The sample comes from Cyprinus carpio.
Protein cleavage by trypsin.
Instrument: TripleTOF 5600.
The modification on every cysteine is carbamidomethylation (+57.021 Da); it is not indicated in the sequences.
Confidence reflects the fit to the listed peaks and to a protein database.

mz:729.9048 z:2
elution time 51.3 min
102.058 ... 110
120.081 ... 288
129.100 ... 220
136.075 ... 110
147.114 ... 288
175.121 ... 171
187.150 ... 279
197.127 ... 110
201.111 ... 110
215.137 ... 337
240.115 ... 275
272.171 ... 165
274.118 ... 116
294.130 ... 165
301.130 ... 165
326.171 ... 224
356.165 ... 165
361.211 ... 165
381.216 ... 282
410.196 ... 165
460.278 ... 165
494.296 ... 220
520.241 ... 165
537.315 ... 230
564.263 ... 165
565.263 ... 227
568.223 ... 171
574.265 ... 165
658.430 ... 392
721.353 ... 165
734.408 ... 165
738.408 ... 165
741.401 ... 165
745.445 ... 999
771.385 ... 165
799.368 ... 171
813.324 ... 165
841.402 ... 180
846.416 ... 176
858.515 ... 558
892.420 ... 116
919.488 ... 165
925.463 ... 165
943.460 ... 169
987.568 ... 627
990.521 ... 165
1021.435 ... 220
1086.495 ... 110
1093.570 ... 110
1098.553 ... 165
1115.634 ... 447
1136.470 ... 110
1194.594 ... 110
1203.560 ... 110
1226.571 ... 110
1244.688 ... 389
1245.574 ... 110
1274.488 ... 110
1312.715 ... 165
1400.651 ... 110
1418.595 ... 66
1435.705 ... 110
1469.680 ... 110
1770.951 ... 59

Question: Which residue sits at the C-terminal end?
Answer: Residue: lysine (K).

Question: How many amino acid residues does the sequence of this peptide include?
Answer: It has 13 residues.

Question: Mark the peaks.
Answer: 745.45 is y7; 987.57 is y9; 858.52 is y8; 1115.63 is y10; 1244.69 is y11; 215.14 is b2; 147.11 is y1; 326.17 is b3-H2O; 494.30 is y9++; 1312.72 is b12; 197.13 is b2-H2O

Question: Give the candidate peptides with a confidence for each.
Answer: TLEQEISPTLISK
P(correct): 99%

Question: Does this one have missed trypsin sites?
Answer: The peptide contains none.

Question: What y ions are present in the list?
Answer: y1, y7, y8, y9, y10 and y11.